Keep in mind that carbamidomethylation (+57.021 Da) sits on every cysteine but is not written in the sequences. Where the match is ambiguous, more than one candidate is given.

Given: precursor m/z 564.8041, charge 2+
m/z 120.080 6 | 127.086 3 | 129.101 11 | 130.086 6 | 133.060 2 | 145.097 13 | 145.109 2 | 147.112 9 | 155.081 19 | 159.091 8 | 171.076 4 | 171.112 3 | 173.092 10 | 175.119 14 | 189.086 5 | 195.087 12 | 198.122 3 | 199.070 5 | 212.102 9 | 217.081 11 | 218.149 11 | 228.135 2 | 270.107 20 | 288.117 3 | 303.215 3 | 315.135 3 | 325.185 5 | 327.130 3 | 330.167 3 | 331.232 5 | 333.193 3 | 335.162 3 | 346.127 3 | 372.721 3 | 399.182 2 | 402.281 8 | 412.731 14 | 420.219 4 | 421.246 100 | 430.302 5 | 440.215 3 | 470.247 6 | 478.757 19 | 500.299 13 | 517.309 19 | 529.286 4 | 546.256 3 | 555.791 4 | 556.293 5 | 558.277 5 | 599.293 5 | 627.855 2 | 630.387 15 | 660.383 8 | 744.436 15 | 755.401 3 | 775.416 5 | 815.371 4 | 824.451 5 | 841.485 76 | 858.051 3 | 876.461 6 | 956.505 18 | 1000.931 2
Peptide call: ATDPNLDVKR - 99%
Mods: none; Monoisotopic mass: 1127.5935 Da; Mass error: +0.1 ppm; Matched intensity: 72%; From protein: 26S proteasome non-ATPase regulatory subunit 1 (rpn-2, Q18115); Protein's organism: Caenorhabditis elegans; Observed mass: 1127.594 Da; Residues the ladder does not order: none
Fragment matches: 145.097: a2; 155.081: b2-H2O; 173.092: b2; 175.119: y1; 189.086: TD-CO internal; 199.070: TD-H2O internal; 212.102: PN internal; 217.081: TD internal; 228.135: NL internal; 270.107: b3-H2O; 288.117: b3; 303.215: y2; 325.185: PNL internal; 327.130: DPN internal; 372.721: y6++; 402.281: y3; 412.731: y7-NH3++; 421.246: y7++; 440.215: DPNL internal; 470.247: y8-NH3++; 478.757: y8++; 517.309: y4; 529.286: y9++; 555.791: p-H2O++; 556.293: p-NH3++; 630.387: y5; 744.436: y6; 824.451: y7-NH3; 841.485: y7; 956.505: y8

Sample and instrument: Species: Caenorhabditis elegans. Sample details: material: embryos; treatment: heat stress (26 °C); extract: GFP-Trap immunoprecipitation. Protein digestion was performed with trypsin. Run on Orbitrap Exploris 480, fragmented with HCD.